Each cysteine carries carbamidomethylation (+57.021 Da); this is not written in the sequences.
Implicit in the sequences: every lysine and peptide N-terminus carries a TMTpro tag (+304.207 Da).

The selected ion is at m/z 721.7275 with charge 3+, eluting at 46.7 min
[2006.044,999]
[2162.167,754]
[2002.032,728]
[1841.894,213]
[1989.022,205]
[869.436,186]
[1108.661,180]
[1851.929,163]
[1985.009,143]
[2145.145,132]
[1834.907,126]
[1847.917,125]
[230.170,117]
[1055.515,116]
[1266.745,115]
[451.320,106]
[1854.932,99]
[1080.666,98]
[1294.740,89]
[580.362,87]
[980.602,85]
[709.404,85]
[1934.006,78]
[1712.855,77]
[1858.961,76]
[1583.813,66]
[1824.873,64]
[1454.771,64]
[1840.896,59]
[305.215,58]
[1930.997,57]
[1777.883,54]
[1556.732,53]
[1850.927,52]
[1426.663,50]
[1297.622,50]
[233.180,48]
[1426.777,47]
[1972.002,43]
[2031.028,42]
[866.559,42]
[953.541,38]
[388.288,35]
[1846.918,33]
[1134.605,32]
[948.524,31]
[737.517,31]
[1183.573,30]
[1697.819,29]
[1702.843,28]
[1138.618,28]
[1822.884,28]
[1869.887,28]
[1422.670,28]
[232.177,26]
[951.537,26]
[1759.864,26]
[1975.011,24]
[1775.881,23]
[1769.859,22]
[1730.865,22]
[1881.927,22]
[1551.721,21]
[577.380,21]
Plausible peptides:
#1 KENQWCEEK | confident
Theoretical neutral mass: 2162.1612 Da
Share of listed intensity explained: 25%
Bonds covered: 8 of 8
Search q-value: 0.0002
Observed mass: 2162.161 Da
Order taken from the database: none
Peak assignments:
[2006.044,999] = unassigned
[2162.167,754] = unassigned
[2002.032,728] = unassigned
[1841.894,213] = unassigned
[1989.022,205] = unassigned
[869.436,186] = y4
[1108.661,180] = b4
[1851.929,163] = unassigned
[1985.009,143] = unassigned
[2145.145,132] = unassigned
[1834.907,126] = unassigned
[1847.917,125] = unassigned
[230.170,117] = unassigned
[1055.515,116] = y5
[1266.745,115] = a5
[451.320,106] = y1
[1854.932,99] = unassigned
[1080.666,98] = a4
[1294.740,89] = b5
[580.362,87] = y2
[980.602,85] = b3
[709.404,85] = y3
[1934.006,78] = unassigned
[1712.855,77] = b8
[1858.961,76] = unassigned
[1583.813,66] = b7
[1824.873,64] = unassigned
[1454.771,64] = b6
[1840.896,59] = unassigned
[305.215,58] = intact tag
[1930.997,57] = unassigned
[1777.883,54] = unassigned
[1556.732,53] = unassigned
[1850.927,52] = unassigned
[1426.663,50] = y8
[1297.622,50] = y7
[233.180,48] = unassigned
[1426.777,47] = a6
[1972.002,43] = unassigned
[2031.028,42] = unassigned
[866.559,42] = b2
[953.541,38] = unassigned
[388.288,35] = unassigned
[1846.918,33] = unassigned
[1134.605,32] = unassigned
[948.524,31] = unassigned
[737.517,31] = b1
[1183.573,30] = y6
[1697.819,29] = unassigned
[1702.843,28] = unassigned
[1138.618,28] = unassigned
[1822.884,28] = unassigned
[1869.887,28] = unassigned
[1422.670,28] = unassigned
[232.177,26] = unassigned
[951.537,26] = unassigned
[1759.864,26] = unassigned
[1975.011,24] = unassigned
[1775.881,23] = unassigned
[1769.859,22] = unassigned
[1730.865,22] = unassigned
[1881.927,22] = unassigned
[1551.721,21] = unassigned
[577.380,21] = unassigned

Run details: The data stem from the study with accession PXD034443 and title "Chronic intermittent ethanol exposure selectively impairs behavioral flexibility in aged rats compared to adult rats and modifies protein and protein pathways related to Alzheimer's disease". Biological source: Rattus norvegicus. Sample conditions: material: hippocampus; time: young adult (8 weeks old at start); tmt mix: ethanol gavage and water gavage rats; fraction: 3. enzyme=trypsin. Acquisition was done on Q Exactive HF.